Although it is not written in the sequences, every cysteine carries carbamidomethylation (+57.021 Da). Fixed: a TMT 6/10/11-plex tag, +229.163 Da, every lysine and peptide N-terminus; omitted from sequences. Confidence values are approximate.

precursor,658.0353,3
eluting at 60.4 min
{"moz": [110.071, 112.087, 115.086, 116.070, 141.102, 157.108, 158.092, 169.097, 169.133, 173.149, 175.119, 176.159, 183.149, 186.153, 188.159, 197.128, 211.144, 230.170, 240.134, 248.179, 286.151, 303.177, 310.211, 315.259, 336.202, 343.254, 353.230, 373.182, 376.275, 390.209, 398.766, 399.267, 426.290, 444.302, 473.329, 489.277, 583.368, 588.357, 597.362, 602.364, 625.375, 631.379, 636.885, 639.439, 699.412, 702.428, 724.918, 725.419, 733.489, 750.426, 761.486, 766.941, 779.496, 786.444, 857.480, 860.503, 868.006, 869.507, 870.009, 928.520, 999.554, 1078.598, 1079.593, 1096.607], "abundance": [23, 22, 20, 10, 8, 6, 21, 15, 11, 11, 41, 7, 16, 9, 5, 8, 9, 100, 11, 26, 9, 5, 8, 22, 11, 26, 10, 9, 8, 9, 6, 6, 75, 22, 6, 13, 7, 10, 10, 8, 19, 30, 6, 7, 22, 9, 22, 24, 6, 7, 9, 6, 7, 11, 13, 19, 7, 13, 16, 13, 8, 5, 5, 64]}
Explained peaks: 112.087 is imm R-17, 141.102 is int PA-28, 157.108 is y1-18, 158.092 is y1-17, 169.097 is int PA, 169.133 is int PV-28, 175.119 is y1, 183.149 is int PI-28, 197.128 is int PV, 211.144 is int PI, 230.170 is cleaved tag, 240.134 is int PAA, 286.151 is y3-17, 303.177 is y3, 310.211 is int PIV, 315.259 is a1, 343.254 is b1, 353.230 is int PVR, 373.182 is y4-17, 390.209 is y4, 426.290 is b2-98, 489.277 is y5, 588.357 is b10-98^2, 602.364 is y6, 625.375 is precursor-98^3, 636.885 is b11-98^2, 699.412 is y7, 724.918 is y15^2, 725.419 is y15^2 M+1, 786.444 is y8, 857.480 is y9, 928.520 is y10, 999.554 is y11, 1078.598 is y12-18, 1079.593 is y12-18 M+1, 1096.607 is y12
Peptide: LT[+79.9663]PVRPAAASPIVSGAR (confidence 0.99)
Modified residues: phosphorylation on T2; Elemental formula: C81[13C]4H148N24[15N]O26P; Bond coverage: 13 of 16; Taxon: Homo sapiens; Measured neutral mass: 1971.084 Da; Residues the ladder does not order: P3-R5, G15-A16

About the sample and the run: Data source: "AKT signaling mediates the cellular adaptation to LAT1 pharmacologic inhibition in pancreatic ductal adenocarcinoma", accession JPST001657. The material is from Homo sapiens. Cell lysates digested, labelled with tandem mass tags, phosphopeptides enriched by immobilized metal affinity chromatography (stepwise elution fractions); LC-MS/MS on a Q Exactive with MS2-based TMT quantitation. Proteolysis was carried out with trypsin. The peptides were measured on Q Exactive.